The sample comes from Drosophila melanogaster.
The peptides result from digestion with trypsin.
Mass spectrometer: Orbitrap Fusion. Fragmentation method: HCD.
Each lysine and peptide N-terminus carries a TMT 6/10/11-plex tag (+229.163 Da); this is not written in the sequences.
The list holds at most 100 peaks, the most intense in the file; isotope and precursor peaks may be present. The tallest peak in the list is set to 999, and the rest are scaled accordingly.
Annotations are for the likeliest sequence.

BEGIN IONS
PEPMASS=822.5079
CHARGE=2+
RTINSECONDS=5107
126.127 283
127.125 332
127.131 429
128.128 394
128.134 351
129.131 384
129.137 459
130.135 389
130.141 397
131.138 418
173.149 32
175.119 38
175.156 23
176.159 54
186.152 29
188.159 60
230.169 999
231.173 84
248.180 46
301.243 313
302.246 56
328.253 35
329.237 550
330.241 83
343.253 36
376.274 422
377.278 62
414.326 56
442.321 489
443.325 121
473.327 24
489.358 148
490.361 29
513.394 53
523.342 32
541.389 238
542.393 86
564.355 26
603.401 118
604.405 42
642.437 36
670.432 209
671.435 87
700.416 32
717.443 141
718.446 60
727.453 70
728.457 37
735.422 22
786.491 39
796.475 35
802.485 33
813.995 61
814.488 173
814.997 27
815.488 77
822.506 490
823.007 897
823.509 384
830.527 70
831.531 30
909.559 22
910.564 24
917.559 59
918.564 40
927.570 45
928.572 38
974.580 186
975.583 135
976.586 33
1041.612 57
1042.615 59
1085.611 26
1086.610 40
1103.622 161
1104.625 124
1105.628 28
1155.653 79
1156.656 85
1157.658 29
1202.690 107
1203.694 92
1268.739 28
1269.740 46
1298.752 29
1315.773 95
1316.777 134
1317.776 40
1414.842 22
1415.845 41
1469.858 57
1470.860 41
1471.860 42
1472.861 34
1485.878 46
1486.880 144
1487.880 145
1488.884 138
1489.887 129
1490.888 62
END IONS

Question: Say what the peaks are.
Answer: 376.274: y1 +K; 489.358: y2 +L; 603.401: y3 +N; 717.443: y4 +N; 830.527: y5 +L; 917.559: y6 +S; 974.580: y7 +G; 1103.622: y8 +E; 1202.690: y9 +V; 1315.773: y10 +L; 329.237: b1 +V; 442.321: b2 +L; 541.389: b3 +V; 670.432: b4 +E; 727.453: b5 +G; 814.488: b6 +S; 927.570: b7 +L; 1041.612: b8 +N; 1155.653: b9 +N; 1268.739: b10 +L; 700.416: y4-NH3; 1085.611: y8-H2O; 1298.752: y10-NH3; 796.475: b6-H2O; 909.559: b7-H2O; 301.243: a1; 414.326: a2; 513.394: a3; 642.437: a4; 786.491: a6; 813.995: precursor-NH3²⁺; 822.506: precursor²⁺; 230.169: cleaved tag; 126.127: reporter ion; 127.125: reporter ion; 127.131: reporter ion; 128.128: reporter ion; 128.134: reporter ion; 129.131: reporter ion; 129.137: reporter ion; 130.135: reporter ion; 130.141: reporter ion; 131.138: reporter ion; 231.173: cleaved tag+i; 302.246: a1+i; 330.241: b1+i; 377.278: y1+i; 443.325: b2+i; 490.361: y2+i; 542.393: b3+i; 604.405: y3+i; 671.435: b4+i; 718.446: y4+i; 728.457: b5+i; 815.488: b6+i; 823.007: precursor²⁺+i; 823.509: precursor²⁺+2i; 831.531: y5+i; 910.564: b7-H2O+i; 918.564: y6+i; 928.572: b7+i; 975.583: y7+i; 976.586: y7+2i; 1042.615: b8+i; 1104.625: y8+i; 1105.628: y8+2i; 1156.656: b9+i; 1157.658: b9+2i; 1203.694: y9+i; 1316.777: y10+i; 1317.776: y10+2i

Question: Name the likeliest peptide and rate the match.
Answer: VLVEGSLNNLK, firm

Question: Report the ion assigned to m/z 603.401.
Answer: The ion observed at m/z 603.401 is y3. It represents the last 3 residues (NLK), charge 1+.